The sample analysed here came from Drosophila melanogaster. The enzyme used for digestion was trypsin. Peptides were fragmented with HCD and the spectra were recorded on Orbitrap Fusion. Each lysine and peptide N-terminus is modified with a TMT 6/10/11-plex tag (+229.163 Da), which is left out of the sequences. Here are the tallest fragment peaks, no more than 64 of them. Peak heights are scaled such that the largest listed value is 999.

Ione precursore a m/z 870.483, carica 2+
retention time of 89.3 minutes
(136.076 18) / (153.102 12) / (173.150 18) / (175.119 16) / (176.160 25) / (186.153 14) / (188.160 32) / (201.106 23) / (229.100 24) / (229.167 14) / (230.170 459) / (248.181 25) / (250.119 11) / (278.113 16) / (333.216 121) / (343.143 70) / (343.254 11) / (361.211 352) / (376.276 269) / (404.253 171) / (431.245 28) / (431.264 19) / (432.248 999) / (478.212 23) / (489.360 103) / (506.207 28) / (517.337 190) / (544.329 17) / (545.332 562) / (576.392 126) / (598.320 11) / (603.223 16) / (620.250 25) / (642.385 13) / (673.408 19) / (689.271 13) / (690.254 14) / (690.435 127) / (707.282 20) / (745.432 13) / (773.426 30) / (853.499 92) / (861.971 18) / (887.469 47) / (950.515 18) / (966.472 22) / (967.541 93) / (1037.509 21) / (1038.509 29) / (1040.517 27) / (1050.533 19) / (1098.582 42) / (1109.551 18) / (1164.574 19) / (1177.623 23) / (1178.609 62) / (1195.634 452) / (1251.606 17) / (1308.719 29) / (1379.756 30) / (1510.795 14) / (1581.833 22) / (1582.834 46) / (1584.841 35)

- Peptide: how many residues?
  11 residues in total.

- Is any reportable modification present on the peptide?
  No modification to report.

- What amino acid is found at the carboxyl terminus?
  Lysine (K).

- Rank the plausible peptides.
  MAIPMNYNSLK
Est. probability: 0.99
Close rivals: none

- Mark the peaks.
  {"b2": 432.248, "b3": 545.332, "cleaved tag": 230.170, "y8": 1195.634, "b1": 361.211, "y1": 376.276, "a3": 517.337, "a2": 404.253, "y4": 690.435, "y3": 576.392, "a1": 333.216, "y2": 489.360, "y6": 967.541, "y5": 853.499, "int PMN": 343.143, "y8-NH3": 1178.609, "b6": 887.469, "y7": 1098.582, "b5": 773.426, "y10": 1379.756, "y9": 1308.719, "int PMNY": 506.207, "int PMNYN": 620.250, "int PM": 229.100, "y8-H2O": 1177.623, "int PM-CO": 201.106, "int PMNYNS": 707.282, "b7": 1050.533, "b8": 1164.574, "y4-NH3": 673.408, "parent-NH3++": 861.971, "y6-NH3": 950.515, "immonium Y": 136.076, "b9": 1251.606, "int NY": 278.113, "b4": 642.385, "a5": 745.432, "int NY-CO": 250.119, "y8++": 598.320}

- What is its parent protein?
  Uncharacterized protein, isoform T (10737, B7YZL3), residues 278 to 288 (shared; other genes: 2).